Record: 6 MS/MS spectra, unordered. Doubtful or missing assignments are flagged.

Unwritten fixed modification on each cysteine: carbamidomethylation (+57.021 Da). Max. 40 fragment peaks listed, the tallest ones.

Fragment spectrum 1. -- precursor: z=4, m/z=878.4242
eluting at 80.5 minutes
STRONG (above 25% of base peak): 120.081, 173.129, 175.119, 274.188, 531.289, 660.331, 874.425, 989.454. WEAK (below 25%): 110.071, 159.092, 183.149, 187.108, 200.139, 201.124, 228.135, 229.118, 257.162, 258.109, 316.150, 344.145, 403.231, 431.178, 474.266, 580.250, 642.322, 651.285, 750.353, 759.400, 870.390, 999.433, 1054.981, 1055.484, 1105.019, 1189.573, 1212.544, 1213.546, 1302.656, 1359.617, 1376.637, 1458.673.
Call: LNDGFWHEVNFVAQENHAVISIDDVEGAEVR via the M+1 peak
Conf.: 0.55
Other contenders: LNDGFWHEVNFVAQEN(deam)HAVISIDDVEGAEVR, probability 0.20; LNDGFWHEVNFVAQ(deam)ENHAVISIDDVEGAEVR, probability 0.10
Labelled peaks (first sequence): y6 660.331, y5 531.289, y2 274.188, y9 989.454, y1 175.119, imm(F) 120.081, y8 874.425, IS-CO internal 173.129, y7 759.400, IS internal 201.124, b18 2+ isotope 1055.484, imm(H) 110.071, y11 1189.573, EV internal 229.118, y4 474.266, b8 999.433, y3 403.231, a2 200.139, b2 228.135, b10 isotope 1213.546, b11 1359.617, y12 1302.656, y6-H2O 642.322, IDD internal 344.145, b7 870.390, SID internal 316.150, imm(W) 159.092, y2-NH3 257.162, QE internal 258.109, b12 1458.673, SIDD internal 431.178, b10 1212.544, b18 2+ 1054.981

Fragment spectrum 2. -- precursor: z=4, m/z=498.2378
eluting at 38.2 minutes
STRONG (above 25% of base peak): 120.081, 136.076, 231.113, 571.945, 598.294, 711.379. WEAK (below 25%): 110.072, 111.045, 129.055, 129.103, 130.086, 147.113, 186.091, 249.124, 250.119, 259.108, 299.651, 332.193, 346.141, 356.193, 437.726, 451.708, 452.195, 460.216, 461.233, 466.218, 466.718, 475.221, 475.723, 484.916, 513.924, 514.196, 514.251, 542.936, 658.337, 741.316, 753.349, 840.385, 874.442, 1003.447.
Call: EFSSSHN(deam)INVYIHENAK
Conf.: 0.70
Other contenders: EFSSSHNIN(deam)VYIHENAK, probability 0.30
The peaks do not settle the modification site.
Labelled peaks (first sequence): imm(F) 120.081, y5 598.294, imm(Y) 136.076, y6 711.379, y15 3+ 571.945, y7 874.442, y14 3+ 542.936, y4 461.233, y5 2+ 299.651, imm(H) 110.072, b2-H2O 259.108, a2 249.124, y1-H2O 129.103, y7 2+ 437.726, y6 2+ 356.193, y13 3+ 513.924, y1 147.113, y1-NH3 130.086, y11 2+ 658.337, y12 3+ 484.916, y3 332.193, b8 2+ 452.195, b3-H2O 346.141

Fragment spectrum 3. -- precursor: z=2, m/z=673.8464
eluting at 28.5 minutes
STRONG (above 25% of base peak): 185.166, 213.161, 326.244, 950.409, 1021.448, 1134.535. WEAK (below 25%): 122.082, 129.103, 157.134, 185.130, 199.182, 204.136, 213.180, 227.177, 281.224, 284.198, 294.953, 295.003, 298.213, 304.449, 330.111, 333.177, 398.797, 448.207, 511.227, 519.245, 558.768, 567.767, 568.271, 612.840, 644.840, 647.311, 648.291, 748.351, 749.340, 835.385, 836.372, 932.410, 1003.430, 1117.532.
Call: VLLAN(deam)STQADEGK
Conf.: 0.95
Molecular formula: C56H95N15O23
Precursor mass error: +4.2 ppm
Cleavages seen: 10 of 12
Order taken from the database: V1-L2, G12-K13
Labelled peaks: b2 213.161, y10 1021.448, y9 950.409, a2 185.166, y11 1134.535, b3 326.244, y8 835.385, LA internal 185.130, y5 519.245, y7 748.351, y4 448.207, LA-CO internal 157.134, y2 204.136, y9-H2O 932.410, y10 2+ 511.227, y6 647.311, LL internal 227.177, y10-H2O 1003.430, LLA internal 298.213, y3 333.177, y11-H2O 2+ 558.768, LL-CO internal 199.182, y11 2+ isotope 568.271, y11 2+ 567.767, y1-H2O 129.103

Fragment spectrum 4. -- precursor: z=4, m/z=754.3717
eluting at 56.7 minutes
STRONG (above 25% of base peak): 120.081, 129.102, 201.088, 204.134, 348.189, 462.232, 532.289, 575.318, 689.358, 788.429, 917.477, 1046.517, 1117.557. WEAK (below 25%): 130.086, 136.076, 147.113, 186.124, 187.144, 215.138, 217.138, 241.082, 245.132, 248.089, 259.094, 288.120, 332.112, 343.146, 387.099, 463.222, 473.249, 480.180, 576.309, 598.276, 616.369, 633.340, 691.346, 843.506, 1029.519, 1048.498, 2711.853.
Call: PVAHIDQFTADMLGSAELAEEVNLNGSGK via the M+1 peak
Conf.: 0.90
Molecular formula: C129H205N35O46S
Cleavages seen: 11 of 28
Order taken from the database: P1-D6, Q7-L18, G26-S27
Labelled peaks: y7 689.358, y5 462.232, y8 788.429, y4 348.189, y10 1046.517, AE internal 201.088, y11 1117.557, y6 575.318, y9 917.477, imm(F) 120.081, y2 204.134, y1-H2O 129.102, TAD internal 288.120, ML-CO internal 217.138, y1 147.113, ML internal 245.132, b6 633.340, y2-H2O 186.124, EE internal 259.094, y1-NH3 130.086, EE-H2O internal 241.082

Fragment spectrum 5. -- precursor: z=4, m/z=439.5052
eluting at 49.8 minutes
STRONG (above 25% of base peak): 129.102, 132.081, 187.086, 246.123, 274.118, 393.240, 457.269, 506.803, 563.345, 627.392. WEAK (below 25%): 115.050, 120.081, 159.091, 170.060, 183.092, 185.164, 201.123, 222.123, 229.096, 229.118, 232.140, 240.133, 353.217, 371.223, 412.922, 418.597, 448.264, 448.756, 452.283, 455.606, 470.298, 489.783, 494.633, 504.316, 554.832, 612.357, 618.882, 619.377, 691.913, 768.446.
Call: SWVEKIVQGVQLRGR
Conf.: 0.99
Molecular formula: C78H131N25O21
Precursor mass error: -2.0 ppm
Cleavages seen: 8 of 14
Order taken from the database: S1-W2, G9-R13, G14-R15
Labelled peaks: y9 2+ 506.803, y10 2+ 563.345, a2 246.123, y11 2+ 627.392, b2 274.118, y7 2+ 393.240, y8 2+ 457.269, VE-CO internal 201.123, y8-NH3 2+ 448.756, y12 2+ 691.913, y11 3+ 418.597, y13 3+ 494.633, VEKI internal 470.298, VE internal 229.118, y7-NH3 768.446, imm(W) 159.091, y5-NH3 612.357, y2 232.140, y10-NH3 2+ 554.832, y11-NH3 2+ 618.882

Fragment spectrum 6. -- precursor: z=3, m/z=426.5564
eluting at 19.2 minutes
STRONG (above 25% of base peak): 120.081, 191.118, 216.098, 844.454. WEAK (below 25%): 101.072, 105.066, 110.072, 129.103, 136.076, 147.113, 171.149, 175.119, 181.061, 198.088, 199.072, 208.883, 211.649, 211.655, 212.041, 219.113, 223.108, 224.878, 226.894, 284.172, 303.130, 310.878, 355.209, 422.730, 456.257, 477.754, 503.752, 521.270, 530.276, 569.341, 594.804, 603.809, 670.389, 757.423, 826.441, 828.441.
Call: AFSQSSTLTAHK
Conf.: 0.99
Molecular formula: C55H88N16O19
Precursor mass error: +4.8 ppm
Cleavages seen: 10 of 11
Order taken from the database: S3-Q4
Labelled peaks: imm(F) 120.081, a2 191.118, y8 844.454, SQ internal 216.098, imm(H) 110.072, y10 2+ 530.276, y4 456.257, b2 219.113, y5 569.341, y7 757.423, y2 284.172, y6 670.389, y10-H2O 2+ 521.270, y1 147.113, y3 355.209, y9-H2O 2+ 477.754, y8-H2O 826.441, imm(Q) 101.072, y11 2+ 603.809, SQS internal 303.130, y1-H2O 129.103, SQ-H2O internal 198.088, y8 2+ 422.730, y11-H2O 2+ 594.804

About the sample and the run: Sample from Homo sapiens. Protease used: trypsin. The fragments were produced by HCD.